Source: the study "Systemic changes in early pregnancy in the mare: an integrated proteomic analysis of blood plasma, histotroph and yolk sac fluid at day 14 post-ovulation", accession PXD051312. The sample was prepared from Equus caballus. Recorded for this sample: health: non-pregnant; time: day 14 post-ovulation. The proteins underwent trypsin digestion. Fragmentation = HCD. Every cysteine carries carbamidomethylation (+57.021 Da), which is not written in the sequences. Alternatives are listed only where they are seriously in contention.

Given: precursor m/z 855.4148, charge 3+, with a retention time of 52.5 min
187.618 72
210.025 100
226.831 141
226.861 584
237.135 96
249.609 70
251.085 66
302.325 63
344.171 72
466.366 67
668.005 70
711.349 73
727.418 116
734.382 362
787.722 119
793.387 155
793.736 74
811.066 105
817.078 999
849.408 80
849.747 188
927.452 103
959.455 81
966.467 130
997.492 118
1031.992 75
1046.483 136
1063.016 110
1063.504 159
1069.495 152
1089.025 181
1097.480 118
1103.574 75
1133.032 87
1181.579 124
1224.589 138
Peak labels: y7+ at 997.492, y11++ at 734.382, y14++ at 927.452, y17++ at 1063.016, y20+++ at 817.078, b7+ at 711.349, b10+ at 1097.480, y2-NH3+ at 344.171, a10+ at 1069.495, p-H2O+++ at 849.408, p-NH3+++ at 849.747
Proposed peptide: DAPRAAEEQESRVQYTVCIWR
How sure: 60%
Lower-ranked matches: anything else (40%)
Neutral mass: 2563.223 Da